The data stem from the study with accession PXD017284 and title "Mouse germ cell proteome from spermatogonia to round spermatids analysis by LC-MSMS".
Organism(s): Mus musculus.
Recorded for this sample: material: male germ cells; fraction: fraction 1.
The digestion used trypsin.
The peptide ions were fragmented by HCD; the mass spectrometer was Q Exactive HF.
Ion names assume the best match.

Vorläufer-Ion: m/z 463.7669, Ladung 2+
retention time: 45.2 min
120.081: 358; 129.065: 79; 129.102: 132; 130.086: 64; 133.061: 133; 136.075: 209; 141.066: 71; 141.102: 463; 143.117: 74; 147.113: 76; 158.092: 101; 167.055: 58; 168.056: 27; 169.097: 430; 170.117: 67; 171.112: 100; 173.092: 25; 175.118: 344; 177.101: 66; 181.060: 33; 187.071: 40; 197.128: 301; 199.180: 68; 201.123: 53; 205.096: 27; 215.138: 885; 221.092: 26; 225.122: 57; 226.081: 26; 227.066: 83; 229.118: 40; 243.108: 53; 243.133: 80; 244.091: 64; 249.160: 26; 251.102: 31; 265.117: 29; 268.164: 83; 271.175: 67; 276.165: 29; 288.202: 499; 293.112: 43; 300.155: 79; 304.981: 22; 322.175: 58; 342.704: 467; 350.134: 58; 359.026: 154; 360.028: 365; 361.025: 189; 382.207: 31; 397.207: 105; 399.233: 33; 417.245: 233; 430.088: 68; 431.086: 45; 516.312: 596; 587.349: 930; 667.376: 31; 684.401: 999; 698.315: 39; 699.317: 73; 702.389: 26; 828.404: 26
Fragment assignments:
y1+ +R 175.12
y2+ +L 288.20
y3+ +E 417.25
y4+ +V 516.31
y5+ +A 587.35
y6+ +P 684.40
y6++ 342.70
b2+ +EL 243.13
y1-NH3+ 158.09
y2-NH3+ 271.18
y3-H2O+ 399.23
y6-NH3+ 667.38
b2-H2O+ 225.12
b3-H2O+ 322.18
a2+ 215.14
int PA-CO 141.10
int AV-CO 143.12
int PA 169.10
int AV 171.11
int VE-CO 201.12
int VE 229.12
int PAV 268.16
int AVE 300.16
int PAVE 397.21
Putative peptide: ELPAVELR (secure)
PTMs: none
Molecular formula: C41H71N11O13
Explained intensity: 67%
Bonds covered: 6 of 7
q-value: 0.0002
Protein: Ubiquitin carboxyl-terminal hydrolase 3 (Usp3, Q91W36)
Protein positions: 189-196
Taxon: Mus musculus
Measured neutral mass: 925.519 Da